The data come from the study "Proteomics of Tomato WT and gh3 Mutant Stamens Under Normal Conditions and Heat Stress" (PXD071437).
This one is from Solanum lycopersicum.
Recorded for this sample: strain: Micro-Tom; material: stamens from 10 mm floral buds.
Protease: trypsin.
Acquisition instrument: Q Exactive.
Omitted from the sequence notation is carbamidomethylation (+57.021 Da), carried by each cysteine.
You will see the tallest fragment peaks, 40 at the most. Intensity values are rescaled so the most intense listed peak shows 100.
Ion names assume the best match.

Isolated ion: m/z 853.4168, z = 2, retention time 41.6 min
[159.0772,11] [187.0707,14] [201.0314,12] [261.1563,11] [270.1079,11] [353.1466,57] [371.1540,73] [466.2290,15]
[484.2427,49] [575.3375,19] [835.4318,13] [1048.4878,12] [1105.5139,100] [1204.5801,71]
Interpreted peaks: 261.16 = y2, 1048.49 = y10, 1105.51 = y11, 1204.58 = y12, 187.07 = b2, 270.11 = b3-18, 371.15 = b4-18, 484.24 = b5-18, 159.08 = a2
First choice: DATTIVGDGSTQEAVNK
Assignment confidence: high, 90%
Other candidates: none found
Elemental formula: C69H116N20O30 | Monoisotopic mass: 1704.8166 Da | Precursor error: +1.4 ppm | Matched intensity: 75% | Cleavages seen: 5 of 16 | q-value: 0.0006 | Source protein: RuBisCO large subunit-binding protein subunit beta, chloroplastic (LOC101253117, A0A3Q7ECG0) | Position in protein: 381-397 | Protein's organism: Solanum lycopersicum | Observed mass: 1704.819 Da | Order not fixed by the main ion series: D1-A2, T3-I5, D8-V15, N16-K17